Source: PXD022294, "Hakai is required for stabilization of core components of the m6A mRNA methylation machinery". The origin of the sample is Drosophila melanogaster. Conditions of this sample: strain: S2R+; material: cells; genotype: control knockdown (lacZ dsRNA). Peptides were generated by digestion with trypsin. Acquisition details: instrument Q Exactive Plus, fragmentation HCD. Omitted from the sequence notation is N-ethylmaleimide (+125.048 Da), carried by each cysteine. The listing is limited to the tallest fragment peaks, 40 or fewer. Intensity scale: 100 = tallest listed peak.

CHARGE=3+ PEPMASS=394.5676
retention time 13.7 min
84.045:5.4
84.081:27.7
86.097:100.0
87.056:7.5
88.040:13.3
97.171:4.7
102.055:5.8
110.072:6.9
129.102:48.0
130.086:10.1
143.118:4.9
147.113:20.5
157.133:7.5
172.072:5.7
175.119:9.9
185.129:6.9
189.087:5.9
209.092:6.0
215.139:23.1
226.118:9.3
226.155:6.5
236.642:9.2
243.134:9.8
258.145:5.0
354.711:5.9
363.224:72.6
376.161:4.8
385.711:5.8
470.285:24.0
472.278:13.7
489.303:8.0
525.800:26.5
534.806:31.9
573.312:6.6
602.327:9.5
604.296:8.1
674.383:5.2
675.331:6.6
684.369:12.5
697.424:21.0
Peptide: LENKPKPVEK (0.99)
Mods: none
Molecular formula: C53H92N14O16
Calculated mass: 1180.6816 Da
Precursor error: -0.5 ppm
Protein's organism: Drosophila melanogaster
Observed mass: 1180.681 Da
Order not shown by the fragments: N3-K4, P5-K6, P7-E9
Peak labels: 86.097: Imm-L/I, 129.102: y1-H2O, 534.806: y9^2, 84.081: Imm-K-NH3, 525.800: y9-H2O^2, 470.285: y8^2, 215.139: a2, 697.424: y6, 147.113: y1, 472.278: y4, 130.086: y1-NH3, 243.134: b2, 236.642: y4^2, 87.056: Imm-N, 226.155: KP internal, 102.055: Imm-E, 84.045: Imm-E-H2O, 258.145: y2-H2O